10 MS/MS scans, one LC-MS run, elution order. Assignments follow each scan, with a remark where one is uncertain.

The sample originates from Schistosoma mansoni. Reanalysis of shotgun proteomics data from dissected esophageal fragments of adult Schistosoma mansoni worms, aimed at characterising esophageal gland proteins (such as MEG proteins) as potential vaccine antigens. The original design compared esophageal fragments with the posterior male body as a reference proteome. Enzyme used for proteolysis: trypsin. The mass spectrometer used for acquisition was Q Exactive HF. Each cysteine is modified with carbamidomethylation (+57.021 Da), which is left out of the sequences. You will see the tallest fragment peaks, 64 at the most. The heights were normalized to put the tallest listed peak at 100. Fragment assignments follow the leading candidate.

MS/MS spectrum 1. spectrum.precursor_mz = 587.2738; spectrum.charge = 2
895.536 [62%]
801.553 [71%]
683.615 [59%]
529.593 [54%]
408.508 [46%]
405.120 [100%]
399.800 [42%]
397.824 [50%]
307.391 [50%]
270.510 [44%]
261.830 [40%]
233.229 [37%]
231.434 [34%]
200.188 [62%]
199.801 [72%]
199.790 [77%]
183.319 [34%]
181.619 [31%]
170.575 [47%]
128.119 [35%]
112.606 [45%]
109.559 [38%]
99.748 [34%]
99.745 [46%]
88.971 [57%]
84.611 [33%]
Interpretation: not identified

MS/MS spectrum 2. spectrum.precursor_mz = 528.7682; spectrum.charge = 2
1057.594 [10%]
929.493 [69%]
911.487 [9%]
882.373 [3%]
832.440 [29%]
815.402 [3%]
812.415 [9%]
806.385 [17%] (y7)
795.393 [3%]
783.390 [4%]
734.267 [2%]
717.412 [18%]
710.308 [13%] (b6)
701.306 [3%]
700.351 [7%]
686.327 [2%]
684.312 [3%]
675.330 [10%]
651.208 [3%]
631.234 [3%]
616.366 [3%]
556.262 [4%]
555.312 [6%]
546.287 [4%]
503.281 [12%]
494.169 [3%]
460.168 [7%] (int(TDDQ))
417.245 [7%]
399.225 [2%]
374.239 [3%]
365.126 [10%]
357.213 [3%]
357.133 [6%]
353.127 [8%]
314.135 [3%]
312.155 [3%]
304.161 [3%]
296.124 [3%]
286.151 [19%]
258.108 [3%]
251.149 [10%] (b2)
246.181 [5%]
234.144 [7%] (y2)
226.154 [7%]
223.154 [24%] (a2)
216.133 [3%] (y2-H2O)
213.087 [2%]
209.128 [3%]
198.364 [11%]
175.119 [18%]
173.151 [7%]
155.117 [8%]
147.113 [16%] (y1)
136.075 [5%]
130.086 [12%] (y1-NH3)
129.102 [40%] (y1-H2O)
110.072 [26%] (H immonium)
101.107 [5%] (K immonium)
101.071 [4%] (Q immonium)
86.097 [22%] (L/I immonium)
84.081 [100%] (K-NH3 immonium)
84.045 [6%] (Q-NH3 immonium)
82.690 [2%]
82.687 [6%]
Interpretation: HITDDQISK
Match probability: 0.70
Probable co-eluting peptide: KPDTIEQVK [z=2] - 226.154: b2, 246.181: y2, 374.239: y3, 503.281: y4, 555.312: b5, 616.366: y5, 717.412: y6, 812.415: b7, 832.440: y7, 929.493: y8

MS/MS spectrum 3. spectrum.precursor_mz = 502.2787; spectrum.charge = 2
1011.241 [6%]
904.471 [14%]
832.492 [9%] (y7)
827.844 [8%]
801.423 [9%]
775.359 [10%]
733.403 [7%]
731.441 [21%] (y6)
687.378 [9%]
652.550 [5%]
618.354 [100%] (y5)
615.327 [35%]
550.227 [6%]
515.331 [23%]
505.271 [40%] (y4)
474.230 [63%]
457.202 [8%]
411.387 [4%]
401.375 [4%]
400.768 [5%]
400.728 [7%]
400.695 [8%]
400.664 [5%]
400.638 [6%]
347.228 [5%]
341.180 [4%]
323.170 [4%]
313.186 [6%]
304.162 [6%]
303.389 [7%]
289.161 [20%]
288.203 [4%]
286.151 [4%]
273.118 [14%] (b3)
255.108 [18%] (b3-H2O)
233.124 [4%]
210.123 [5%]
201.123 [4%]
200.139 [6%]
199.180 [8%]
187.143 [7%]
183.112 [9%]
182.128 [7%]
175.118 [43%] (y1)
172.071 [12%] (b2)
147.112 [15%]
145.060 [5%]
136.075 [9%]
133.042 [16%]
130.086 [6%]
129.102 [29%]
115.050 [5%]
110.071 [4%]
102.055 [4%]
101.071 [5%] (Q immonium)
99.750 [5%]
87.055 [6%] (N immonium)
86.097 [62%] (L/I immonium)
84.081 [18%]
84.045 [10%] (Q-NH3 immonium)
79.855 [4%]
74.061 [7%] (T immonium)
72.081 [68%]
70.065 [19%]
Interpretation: GNTIITQTR
Match probability: 0.90
Chemical formula: C41H74N14O15 | Theoretical neutral mass: 1002.5458 Da | Matched intensity: 38% | Cleavages seen: 5 of 8 | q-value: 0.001

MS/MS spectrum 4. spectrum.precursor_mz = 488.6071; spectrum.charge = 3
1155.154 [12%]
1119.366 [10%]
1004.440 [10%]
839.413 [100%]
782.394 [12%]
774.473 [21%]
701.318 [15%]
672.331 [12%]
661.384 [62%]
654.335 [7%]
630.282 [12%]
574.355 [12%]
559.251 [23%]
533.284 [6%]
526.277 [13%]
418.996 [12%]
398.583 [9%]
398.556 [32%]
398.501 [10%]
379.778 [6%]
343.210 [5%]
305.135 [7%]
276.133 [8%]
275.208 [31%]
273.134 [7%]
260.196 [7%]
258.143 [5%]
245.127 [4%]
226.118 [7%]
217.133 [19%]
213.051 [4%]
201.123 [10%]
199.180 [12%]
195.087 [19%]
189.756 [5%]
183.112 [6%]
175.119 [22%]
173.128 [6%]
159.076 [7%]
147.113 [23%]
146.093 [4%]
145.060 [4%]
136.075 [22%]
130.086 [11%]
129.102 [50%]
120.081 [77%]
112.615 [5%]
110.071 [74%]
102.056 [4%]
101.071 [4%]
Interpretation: no reliable match

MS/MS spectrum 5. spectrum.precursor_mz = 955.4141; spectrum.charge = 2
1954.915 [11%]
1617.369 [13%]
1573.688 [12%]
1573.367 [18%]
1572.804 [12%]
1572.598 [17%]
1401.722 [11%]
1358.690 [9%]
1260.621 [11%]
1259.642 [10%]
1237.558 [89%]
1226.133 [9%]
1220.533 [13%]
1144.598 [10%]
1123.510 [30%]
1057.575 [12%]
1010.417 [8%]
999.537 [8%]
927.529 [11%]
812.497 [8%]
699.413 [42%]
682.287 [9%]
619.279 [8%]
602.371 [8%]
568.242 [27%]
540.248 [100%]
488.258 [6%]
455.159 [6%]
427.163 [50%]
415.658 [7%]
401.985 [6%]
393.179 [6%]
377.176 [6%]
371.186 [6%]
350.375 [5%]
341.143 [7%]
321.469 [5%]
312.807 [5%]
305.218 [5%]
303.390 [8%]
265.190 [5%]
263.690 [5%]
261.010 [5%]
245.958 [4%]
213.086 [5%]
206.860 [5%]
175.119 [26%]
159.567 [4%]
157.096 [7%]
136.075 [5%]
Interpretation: not identified

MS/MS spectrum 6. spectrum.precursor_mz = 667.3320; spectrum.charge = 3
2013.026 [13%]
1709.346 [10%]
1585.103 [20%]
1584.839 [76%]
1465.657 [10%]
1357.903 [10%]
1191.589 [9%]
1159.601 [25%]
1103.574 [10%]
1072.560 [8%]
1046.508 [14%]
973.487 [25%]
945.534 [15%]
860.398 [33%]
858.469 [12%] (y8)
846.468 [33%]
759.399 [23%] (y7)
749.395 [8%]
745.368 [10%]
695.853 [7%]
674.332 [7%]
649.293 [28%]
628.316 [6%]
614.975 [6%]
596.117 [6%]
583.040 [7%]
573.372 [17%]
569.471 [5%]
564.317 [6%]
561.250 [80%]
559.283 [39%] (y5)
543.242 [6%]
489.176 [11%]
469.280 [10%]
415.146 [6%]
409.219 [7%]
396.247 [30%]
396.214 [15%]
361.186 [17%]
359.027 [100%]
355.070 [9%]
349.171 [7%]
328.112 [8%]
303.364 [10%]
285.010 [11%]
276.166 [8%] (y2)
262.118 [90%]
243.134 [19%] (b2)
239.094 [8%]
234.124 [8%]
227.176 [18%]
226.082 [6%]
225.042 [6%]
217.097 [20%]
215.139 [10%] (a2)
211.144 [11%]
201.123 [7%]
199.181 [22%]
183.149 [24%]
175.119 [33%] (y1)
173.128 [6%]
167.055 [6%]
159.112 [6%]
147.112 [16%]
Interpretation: IEMSPPPGSVM(ox)VSLPGETR
Match probability: 0.80
Runners-up: IEM(ox)SPPPGSVMVSLPGETR 0.10
The doubt is over which residue is modified.

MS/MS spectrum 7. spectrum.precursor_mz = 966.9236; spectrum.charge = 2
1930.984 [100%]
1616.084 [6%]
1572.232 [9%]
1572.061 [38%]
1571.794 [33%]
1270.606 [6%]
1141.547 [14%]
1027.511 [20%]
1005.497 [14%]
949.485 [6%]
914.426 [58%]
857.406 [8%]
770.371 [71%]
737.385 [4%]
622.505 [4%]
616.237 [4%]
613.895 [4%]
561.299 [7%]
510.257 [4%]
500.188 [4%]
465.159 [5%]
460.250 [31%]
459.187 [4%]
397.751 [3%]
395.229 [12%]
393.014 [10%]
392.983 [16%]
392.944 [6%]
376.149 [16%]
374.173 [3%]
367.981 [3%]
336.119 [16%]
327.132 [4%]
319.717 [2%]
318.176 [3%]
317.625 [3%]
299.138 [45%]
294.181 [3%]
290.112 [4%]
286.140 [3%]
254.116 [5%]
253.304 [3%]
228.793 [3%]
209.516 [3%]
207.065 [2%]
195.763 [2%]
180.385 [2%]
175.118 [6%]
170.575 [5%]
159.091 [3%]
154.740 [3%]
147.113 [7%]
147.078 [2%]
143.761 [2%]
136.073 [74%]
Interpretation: unknown
Seems to contain ions of: YYDGYENIGSPYDTFK [z=2] - 147.113: y1, 294.181: y2, 327.132: b2, 395.229: y3, 510.257: y4, 770.371: y6, 857.406: y7, 914.426: y8, 1027.511: y9, 1141.547: y10

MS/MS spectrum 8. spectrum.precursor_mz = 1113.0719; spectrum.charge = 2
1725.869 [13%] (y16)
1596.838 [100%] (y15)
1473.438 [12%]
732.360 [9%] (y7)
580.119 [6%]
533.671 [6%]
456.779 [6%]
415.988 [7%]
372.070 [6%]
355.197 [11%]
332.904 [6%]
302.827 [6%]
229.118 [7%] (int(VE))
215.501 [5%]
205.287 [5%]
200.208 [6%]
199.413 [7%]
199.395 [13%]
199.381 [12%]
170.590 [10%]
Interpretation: ETGIVEPLNELQVAGASLNDR
Match probability: 0.60

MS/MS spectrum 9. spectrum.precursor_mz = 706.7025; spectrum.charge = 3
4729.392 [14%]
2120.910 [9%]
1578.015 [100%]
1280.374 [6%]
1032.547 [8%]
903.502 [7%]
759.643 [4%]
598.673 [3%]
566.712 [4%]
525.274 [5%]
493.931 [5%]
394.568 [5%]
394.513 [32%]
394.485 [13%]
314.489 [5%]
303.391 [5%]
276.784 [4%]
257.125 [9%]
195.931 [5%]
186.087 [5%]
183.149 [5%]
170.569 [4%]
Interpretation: unidentified

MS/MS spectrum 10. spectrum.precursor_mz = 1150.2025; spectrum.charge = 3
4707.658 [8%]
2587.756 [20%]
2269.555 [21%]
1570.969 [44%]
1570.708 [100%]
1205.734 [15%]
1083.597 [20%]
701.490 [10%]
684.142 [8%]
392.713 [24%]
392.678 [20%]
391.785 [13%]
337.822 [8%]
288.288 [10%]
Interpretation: none found